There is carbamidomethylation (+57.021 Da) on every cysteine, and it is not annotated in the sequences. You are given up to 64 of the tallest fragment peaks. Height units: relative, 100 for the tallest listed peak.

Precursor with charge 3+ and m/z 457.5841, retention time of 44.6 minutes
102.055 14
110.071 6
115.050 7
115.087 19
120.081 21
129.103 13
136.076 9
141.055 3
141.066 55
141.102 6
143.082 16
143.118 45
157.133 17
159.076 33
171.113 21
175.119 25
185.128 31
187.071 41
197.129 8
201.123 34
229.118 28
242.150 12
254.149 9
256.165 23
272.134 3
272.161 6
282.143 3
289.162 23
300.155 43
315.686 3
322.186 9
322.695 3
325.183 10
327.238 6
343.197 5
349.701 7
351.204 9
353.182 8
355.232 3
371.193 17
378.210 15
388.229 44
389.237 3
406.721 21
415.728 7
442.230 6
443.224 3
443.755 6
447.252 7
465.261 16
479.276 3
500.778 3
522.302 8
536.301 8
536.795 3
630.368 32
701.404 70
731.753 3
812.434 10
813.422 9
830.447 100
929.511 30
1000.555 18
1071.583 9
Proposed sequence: ADLAAVEAK[+114.0429]VNR
Estimated confidence: almost certain, 99%
Other contenders: n/a
Modifications: a diglycine remnant of ubiquitin on K9 | Elemental formula: C57H99N19O20 | Calculated mass: 1369.7314 Da | Backbone bonds with an ion: 10 of 11 | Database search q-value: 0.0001 | Organism: Mus musculus | Measured neutral mass: 1369.730 Da
Fragment ions:
| m/z | ion |
|---|---|
| 175.12 | y1 |
| 289.16 | y2 |
| 388.23 | y3 |
| 630.37 | y4 |
| 315.69 | y4++ |
| 701.40 | y5 |
| 351.20 | y5++ |
| 830.45 | y6 |
| 415.73 | y6++ |
| 929.51 | y7 |
| 465.26 | y7++ |
| 1000.56 | y8 |
| 500.78 | y8++ |
| 1071.58 | y9 |
| 536.30 | y9++ |
| 187.07 | b2 |
| 300.16 | b3 |
| 371.19 | b4 |
| 442.23 | b5 |
| 272.13 | y2-NH3 |
| 812.43 | y6-H2O |
| 813.42 | y6-NH3 |
| 406.72 | y6-H2O++ |
| 282.14 | b3-H2O |
| 353.18 | b4-H2O |
| 159.08 | a2 |
| 272.16 | a3 |
| 343.20 | a4 |
| 115.09 | internal AA-CO |
| 143.08 | internal AA |
| 143.12 | internal AV-CO |
| 157.13 | internal LA-CO |
| 171.11 | internal AV |
| 185.13 | internal LA |
| 201.12 | internal DL-CO |
| 229.12 | internal DL |
| 242.15 | internal AAV |
| 256.17 | internal LAA |
| 355.23 | internal LAAV |
| 443.22 | internal EAK[+114.0429] |
| 102.06 | Imm-E |

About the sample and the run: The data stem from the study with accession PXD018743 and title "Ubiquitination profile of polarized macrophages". Sample species: Mus musculus. The sample: material: macrophages; treatment: lipopolysaccharide; extract: K-ε-GG ubiquitin remnant peptide enrichment. The digest was prepared with trypsin. Instrument and fragmentation method: Q Exactive, HCD.